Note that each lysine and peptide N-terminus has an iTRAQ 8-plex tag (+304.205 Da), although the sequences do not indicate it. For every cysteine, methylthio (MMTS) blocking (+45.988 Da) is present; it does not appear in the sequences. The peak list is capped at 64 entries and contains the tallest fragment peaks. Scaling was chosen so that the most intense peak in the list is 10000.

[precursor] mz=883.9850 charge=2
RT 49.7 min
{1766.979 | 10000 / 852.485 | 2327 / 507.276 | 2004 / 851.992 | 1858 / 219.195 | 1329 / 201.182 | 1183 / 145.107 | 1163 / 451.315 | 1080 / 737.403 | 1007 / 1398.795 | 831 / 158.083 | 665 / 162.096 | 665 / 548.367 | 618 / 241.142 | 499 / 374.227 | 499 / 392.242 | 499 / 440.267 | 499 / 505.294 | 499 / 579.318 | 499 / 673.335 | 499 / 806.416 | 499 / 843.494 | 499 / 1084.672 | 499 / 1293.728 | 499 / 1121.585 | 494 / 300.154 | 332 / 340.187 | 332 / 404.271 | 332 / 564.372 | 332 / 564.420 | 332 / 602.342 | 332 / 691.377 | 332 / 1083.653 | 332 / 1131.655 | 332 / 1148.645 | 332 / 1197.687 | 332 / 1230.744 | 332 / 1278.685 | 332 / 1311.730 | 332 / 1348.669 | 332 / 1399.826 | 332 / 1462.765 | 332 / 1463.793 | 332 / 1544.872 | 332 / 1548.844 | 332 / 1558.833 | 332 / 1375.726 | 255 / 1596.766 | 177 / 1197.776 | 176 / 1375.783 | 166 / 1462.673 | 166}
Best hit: SDIGEVILVGGM(+15.99)TR (highly likely)
Theoretical neutral mass: 1765.9551 Da; Error: +0.2 ppm; Protein match: Stress-70 protein, mitochondrial (HSPA9, P38646); Species: Homo sapiens; Precursor neutral mass: 1765.955 Da; Order not shown by the fragments: I3-E5, V6-L8, G10-R14
Identified fragments: b1 = 392.24; b2 = 507.28; b3-H2O = 602.34; b5 = 806.42; b8 = 1131.66; b9 = 1230.74; y13-CH4SO = 1311.73; y13 = 1375.73

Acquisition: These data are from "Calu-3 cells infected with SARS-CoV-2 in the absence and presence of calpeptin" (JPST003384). The sample material stems from Homo sapiens. Conditions of this sample: strain: Calu-3; material: cells. Proteolytic enzyme: trypsin. Spectrometer: TripleTOF 5600.